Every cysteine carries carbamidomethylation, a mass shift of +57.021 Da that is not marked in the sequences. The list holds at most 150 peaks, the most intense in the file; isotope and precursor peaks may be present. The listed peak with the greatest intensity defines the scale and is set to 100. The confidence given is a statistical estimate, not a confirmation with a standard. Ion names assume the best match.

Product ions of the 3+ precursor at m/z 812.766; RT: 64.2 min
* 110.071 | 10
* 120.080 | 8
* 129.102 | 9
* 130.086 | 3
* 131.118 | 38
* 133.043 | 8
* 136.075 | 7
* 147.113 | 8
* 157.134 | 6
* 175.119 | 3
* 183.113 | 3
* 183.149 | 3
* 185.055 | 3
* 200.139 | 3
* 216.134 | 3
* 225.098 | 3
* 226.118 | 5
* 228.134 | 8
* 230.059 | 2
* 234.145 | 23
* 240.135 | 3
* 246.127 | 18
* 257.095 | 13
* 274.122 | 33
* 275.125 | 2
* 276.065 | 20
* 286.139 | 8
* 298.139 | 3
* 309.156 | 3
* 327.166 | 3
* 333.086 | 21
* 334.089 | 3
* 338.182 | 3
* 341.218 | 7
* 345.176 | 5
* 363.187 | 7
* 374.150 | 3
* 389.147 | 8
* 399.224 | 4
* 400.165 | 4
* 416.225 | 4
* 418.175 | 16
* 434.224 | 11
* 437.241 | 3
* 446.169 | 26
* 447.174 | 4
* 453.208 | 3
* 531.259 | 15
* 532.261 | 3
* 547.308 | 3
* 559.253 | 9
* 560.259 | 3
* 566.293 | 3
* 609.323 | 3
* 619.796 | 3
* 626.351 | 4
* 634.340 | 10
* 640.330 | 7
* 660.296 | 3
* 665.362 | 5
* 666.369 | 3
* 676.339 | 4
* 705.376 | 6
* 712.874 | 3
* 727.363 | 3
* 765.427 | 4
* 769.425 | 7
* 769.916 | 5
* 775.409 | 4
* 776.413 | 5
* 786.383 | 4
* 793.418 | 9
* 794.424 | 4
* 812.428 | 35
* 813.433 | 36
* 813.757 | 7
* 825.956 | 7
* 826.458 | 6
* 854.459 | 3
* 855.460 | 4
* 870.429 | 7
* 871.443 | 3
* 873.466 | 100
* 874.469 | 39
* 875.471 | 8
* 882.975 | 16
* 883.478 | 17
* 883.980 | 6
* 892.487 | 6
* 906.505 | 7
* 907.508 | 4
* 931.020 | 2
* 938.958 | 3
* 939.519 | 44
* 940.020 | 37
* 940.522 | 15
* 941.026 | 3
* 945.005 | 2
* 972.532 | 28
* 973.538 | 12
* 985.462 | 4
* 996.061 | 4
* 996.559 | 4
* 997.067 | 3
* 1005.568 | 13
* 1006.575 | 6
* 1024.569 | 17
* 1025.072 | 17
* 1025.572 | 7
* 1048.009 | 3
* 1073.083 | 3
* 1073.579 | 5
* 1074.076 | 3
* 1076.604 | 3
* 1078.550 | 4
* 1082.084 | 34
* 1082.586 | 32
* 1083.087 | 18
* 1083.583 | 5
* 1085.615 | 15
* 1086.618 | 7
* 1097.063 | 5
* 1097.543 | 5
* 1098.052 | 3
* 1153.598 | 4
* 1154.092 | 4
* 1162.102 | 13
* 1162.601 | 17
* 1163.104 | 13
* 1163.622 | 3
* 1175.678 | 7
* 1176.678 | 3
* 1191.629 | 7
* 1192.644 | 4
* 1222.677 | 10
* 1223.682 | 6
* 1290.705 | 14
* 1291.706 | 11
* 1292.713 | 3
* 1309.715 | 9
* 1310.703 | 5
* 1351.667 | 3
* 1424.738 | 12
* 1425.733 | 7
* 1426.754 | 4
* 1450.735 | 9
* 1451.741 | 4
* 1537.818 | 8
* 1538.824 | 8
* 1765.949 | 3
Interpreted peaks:
mz,ion
147.113,y1 +K
234.145,y2 +S
363.187,y3 +E
434.224,y4 +A
547.308,y5 +L
634.340,y6 +S
705.376,y7 +A
776.413,y8 +A
873.466,y9 +P
437.241,y9++
972.532,y10 +V
1085.615,y11 +L
1222.677,y12 +H
1309.715,y13 +S
1424.738,y14 +D
712.874,y14++
1537.818,y15 +L
825.956,y16++ +L
882.975,y17++ +N
939.519,y18++ +L
996.061,y19++ +I
1024.569,y20++ +G
1082.084,y21++ +D
1162.102,y22++ +C
274.122,b2 +IC
389.147,b3 +D
446.169,b4 +G
559.253,b5 +I
786.383,b7 +LN
1351.667,b12
676.339,b12++
129.102,y1-H2O
130.086,y1-NH3
216.134,y2-H2O
345.176,y3-H2O
855.460,y9-H2O
1073.083,y21-H2O++
1073.579,y21-NH3++
246.127,a2
418.175,a4
531.259,a5
200.139,int(LN-CO)
225.098,int(SH)
228.134,int(LN)
240.135,int(PAA)
276.065,int(CD)
286.139,int(DGI)
327.166,int(PAAS)
333.086,int(CDG)
338.182,int(SHL)
341.218,int(ILN)
399.224,int(DGIL)
453.208,int(LDSH)
110.071,immonium H
133.043,immonium C(cam)
275.125,b2 M+1
334.089,int(CDG) M+1
447.174,b4 M+1
532.261,a5 M+1
560.259,b5 M+1
826.458,y16++ M+1
874.469,y9 M+1
875.471,y9 M+2
883.478,y17++ M+1
883.980,y17++ M+2
940.020,y18++ M+1
940.522,y18++ M+2
941.026,y18++ M+3
973.538,y10 M+1
996.559,y19++ M+1
997.067,y19++ M+2
1025.072,y20++ M+1
1025.572,y20++ M+2
1074.076,y21-NH3++ M+1
1082.586,y21++ M+1
1083.087,y21++ M+2
1083.583,y21++ M+3
1086.618,y11 M+1
1162.601,y22++ M+1
1163.104,y22++ M+2
1223.682,y12 M+1
1425.733,y14 M+1
1538.824,y15 M+1
Proposed peptide: ICDGILNLLDSHLVPAASLAESK
Certainty: 99%
Modifications: only the fixed ones
Monoisotopic mass: 2435.2730 Da
Matched intensity: 70%
Cleavages seen: 22 of 22
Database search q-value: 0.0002
Observed mass: 2435.276 Da

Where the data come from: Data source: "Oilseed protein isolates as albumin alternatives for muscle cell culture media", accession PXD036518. Sample details: organism: Brassica napus; material: rapeseed protein isolate; extract: alkaline extraction, acid precipitation, soluble at pH 7.2, ultrafiltration 3 kDa. The protease here was trypsin. Peptides were fragmented with HCD and the spectra were recorded on Orbitrap Exploris 480.